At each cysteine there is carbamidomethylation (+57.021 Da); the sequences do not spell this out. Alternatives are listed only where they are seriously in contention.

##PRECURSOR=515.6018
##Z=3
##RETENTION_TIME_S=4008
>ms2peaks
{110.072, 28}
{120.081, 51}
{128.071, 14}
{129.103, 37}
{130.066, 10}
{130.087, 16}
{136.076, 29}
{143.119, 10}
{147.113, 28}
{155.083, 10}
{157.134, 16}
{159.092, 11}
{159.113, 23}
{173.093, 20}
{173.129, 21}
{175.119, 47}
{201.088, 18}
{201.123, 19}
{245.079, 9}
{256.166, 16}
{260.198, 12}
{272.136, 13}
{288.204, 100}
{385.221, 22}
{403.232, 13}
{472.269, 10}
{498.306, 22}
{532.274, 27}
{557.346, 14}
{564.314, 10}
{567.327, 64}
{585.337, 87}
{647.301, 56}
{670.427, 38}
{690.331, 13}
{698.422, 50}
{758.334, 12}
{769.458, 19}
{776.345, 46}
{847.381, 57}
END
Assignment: RDIISIAEDEDLR
How sure: confident
Elemental formula: C64H109N19O25 | Precursor mass error: -0.4 ppm | Cleavages seen: 11 of 12 | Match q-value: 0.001 | Observed mass: 1543.784 Da | Specificity: one end was not made by the enzyme
Peak identities: internal-AE-CO (173.09) | internal-IS-CO (173.13) | y1 (175.12) | internal-AE (201.09) | internal-IS (201.12) | internal-ED (245.08) | b2 (272.14) | y2 (288.20) | b3 (385.22) | y3 (403.23) | b4 (498.31) | y4 (532.27) | a5 (557.35) | b5-H2O (567.33) | b5 (585.34) | y5 (647.30) | a6 (670.43) | b6 (698.42) | y6-H2O (758.33) | b7 (769.46) | y6 (776.35) | y7 (847.38)

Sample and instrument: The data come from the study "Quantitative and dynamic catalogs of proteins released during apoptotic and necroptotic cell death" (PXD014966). Sample species: Homo sapiens. Sample conditions: time: 7 h; method: label-free. Proteolysis: trypsin. Note that fragmentation was by HCD.